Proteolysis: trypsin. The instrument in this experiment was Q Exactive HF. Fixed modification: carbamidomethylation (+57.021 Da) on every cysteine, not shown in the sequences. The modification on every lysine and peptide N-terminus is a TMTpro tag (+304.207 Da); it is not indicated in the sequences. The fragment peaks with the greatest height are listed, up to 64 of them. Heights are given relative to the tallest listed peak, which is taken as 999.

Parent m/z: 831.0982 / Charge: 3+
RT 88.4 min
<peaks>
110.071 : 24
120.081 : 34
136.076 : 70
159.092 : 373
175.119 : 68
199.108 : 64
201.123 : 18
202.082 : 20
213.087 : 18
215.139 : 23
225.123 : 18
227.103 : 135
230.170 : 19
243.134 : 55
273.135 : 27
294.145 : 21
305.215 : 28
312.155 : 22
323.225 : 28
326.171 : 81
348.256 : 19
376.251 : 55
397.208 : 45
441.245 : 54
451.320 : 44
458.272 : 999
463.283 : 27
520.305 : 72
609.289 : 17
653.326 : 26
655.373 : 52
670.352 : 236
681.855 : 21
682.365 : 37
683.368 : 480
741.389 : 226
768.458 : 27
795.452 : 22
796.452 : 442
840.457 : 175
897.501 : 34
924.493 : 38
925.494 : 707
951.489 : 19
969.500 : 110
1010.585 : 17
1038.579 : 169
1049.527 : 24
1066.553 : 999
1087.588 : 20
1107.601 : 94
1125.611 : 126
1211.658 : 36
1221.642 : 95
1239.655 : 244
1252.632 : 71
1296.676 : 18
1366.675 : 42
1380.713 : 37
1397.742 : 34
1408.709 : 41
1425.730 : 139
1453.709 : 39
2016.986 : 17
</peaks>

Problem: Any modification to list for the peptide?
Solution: No, none.

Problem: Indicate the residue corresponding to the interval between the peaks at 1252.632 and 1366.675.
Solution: Peak-to-peak difference 114.043; matches asparagine (N), residue mass 114.043.

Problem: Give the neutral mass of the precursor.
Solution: The value is 2490.273 Da, the product of (m/z − 1.00728) and 3.

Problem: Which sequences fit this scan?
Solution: ASGYLELSNWPEVAPDPSVR
Estimated probability: 99%

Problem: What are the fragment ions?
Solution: y1 (175.119), y4 (458.272), y6 (670.352), y7 (741.389), y8 (840.457), y9 (969.500), y10 (1066.553), y11 (1252.632), y12 (1366.675), y13 (1453.709), b1 (376.251), b2 (463.283), b3 (520.305), b4 (683.368), b5 (796.452), b6 (925.494), b7 (1038.579), b8 (1125.611), b9 (1239.655), b10 (1425.730), y4-NH3 (441.245), y6-NH3 (653.326), y9-H2O (951.489), y10-NH3 (1049.527), b8-H2O (1107.601), b9-H2O (1221.642), b10-NH3 (1408.709), b16-NH3 (2016.986), a1 (348.256), a4 (655.373), a5 (768.458), a6 (897.501), a7 (1010.585), a9 (1211.658), a10 (1397.742), int(PE-CO) (199.108), int(LS) (201.123), int(SN) (202.082), int(PD) (213.087), int(LE-CO) (215.139), int(LE-H2O) (225.123), int(PE) (227.103), int(LE) (243.134), int(PEV) (326.171), int(PEVA) (397.208), int(PEVAPD) (609.289), Y immonium (136.076), W immonium (159.092), cleaved tag (305.215)